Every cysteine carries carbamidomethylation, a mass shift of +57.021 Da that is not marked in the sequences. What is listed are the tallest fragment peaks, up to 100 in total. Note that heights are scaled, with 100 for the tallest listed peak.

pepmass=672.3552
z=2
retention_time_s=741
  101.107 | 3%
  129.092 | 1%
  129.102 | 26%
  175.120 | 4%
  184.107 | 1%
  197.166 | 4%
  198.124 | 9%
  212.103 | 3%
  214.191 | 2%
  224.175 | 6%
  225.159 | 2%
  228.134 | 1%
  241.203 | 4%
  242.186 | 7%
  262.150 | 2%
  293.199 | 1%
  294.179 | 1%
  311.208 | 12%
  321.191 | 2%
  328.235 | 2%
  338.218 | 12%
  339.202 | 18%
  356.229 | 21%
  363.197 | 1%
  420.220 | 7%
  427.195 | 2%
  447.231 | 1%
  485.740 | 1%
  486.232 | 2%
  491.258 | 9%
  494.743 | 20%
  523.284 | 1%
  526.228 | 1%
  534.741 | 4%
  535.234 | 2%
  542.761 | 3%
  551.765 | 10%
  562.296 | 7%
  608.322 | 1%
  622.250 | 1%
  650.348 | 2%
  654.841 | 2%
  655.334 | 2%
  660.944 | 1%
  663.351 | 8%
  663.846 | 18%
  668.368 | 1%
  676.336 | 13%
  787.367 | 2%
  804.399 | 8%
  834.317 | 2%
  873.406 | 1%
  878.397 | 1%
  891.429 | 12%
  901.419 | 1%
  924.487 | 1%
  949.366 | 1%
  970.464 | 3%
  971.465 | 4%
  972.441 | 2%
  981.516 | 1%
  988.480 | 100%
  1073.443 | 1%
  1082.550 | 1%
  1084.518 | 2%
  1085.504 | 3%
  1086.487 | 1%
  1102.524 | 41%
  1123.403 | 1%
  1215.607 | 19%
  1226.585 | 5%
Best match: KLNPSQNAAGTSR
P(correct): 0.99
Elemental formula: C54H94N20O20; Intensity explained: 80%; Order not shown by the fragments: none
What each peak is: y10 988.480 | y11 1102.524 | b3 356.229 | y10^2 494.743 | y12 1215.607 | p-NH3^2 663.846 | b3-NH3 339.202 | y7 676.336 | y9 891.429 | b3-H2O 338.218 | y11^2 551.765 | y5 491.258 | p-H2O^2 663.351 | y8 804.399 | b2 242.186 | y6 562.296 | y4 420.220 | b2-H2O 224.175 | y1 175.120 | y10-NH3 971.465 | y11-H2O^2 542.761 | a1 101.107 | y10-H2O 970.464 | int NP 212.103 | y11-NH3 1085.504 | y8-NH3 787.367 | y10-NH3^2 486.232 | y2 262.150 | b2-NH3 225.159 | a3 328.235 | int NPSQ 427.195 | a2 214.191 | y11-H2O 1084.518 | y10-H2O^2 485.740 | int LN 228.134 | y9-H2O 873.406 | b9 924.487 | b10 981.516 | b5-NH3 523.284 | b6 668.368 | y3 363.197 | b11 1082.550 | int NP-CO 184.107

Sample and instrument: The sample: run type: standard. The data were collected using HCD fragmentation. These are synthetic peptides, not a digest.